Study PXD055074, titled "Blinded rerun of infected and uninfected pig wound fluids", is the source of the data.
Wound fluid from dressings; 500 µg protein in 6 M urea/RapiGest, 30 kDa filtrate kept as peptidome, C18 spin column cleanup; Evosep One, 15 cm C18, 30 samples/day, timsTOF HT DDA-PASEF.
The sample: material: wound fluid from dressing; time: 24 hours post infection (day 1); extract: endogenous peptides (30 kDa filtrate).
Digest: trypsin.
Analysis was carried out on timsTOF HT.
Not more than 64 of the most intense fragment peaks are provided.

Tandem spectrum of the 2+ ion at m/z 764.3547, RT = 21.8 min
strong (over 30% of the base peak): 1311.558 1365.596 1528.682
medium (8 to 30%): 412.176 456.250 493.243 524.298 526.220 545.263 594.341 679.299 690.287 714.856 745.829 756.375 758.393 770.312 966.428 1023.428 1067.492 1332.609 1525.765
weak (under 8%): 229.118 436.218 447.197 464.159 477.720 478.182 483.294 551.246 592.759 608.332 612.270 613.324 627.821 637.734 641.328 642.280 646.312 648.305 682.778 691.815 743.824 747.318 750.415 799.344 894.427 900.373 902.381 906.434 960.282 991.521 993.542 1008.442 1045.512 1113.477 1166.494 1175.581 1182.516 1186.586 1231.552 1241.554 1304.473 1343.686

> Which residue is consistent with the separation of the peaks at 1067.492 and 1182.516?
A residue mass of 115.027, that of aspartate (D), matches the observed gap of 115.024.

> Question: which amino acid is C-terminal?
V, that is, valine.

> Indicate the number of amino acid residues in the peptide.
14 residues in total.

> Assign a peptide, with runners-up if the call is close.
GPQENPM(ox)PVTDEVV
Confidence in the match: fairly high
Other contenders: GPQENP(ox)MPVTDEVV (very low)

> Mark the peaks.
b4 412.176 | b5 526.220 | y7 758.393 | b7 770.312 | b9 966.428 | b10 1067.492 | b11 1182.516 | b12 1311.558